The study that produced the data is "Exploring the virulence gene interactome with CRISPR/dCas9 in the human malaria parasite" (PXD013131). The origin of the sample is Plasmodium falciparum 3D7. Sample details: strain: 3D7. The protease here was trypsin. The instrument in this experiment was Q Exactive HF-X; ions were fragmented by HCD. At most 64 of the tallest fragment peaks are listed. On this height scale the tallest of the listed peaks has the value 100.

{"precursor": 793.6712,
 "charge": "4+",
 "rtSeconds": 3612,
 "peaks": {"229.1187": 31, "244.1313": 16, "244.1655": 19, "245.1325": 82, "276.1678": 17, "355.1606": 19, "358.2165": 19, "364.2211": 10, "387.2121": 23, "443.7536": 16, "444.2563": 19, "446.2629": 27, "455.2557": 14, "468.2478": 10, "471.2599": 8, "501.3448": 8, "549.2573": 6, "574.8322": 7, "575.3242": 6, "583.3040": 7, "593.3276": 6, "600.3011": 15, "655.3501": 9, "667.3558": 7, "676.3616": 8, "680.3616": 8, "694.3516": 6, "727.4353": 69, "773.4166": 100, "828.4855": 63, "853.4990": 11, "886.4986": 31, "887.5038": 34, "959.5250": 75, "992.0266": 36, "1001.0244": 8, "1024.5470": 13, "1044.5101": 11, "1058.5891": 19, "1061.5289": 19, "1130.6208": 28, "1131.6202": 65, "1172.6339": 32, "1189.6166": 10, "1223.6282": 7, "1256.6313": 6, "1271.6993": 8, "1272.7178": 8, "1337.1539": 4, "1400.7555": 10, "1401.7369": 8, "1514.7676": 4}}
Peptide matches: {"IDKNEIGYQKPLDEKEVNVMTPEQILK": 0.99}
Elemental formula: C140H231N35O46S | Calculated mass: 3170.6533 Da | Bonds covered: 14 of 26 | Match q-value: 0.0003 | From protein: DNA/RNA-binding protein ALBA2 (ALBA2, Q8IDN4) | Protein positions: 145-171 | Order not fixed by the main ion series: I1-D2, K3-N4, I6-Q9, P11-D13, E14-K15, P22-E23, Q24-K27
Assigned peaks:
  501.3448 y4
  727.4353 y6
  364.2211 y6 2+
  828.4855 y7
  959.5250 y8
  1058.5891 y9
  1172.6339 y10
  1271.6993 y11
  1400.7555 y12
  992.0266 y17 2+
  229.1187 b2
  471.2599 b4
  600.3011 b5
  1061.5289 b9
  1189.6166 b10
  1514.7676 b13
  667.3558 b17 3+
  1044.5101 b9-NH3
  355.1606 internal PEQ
  468.2478 internal PEQI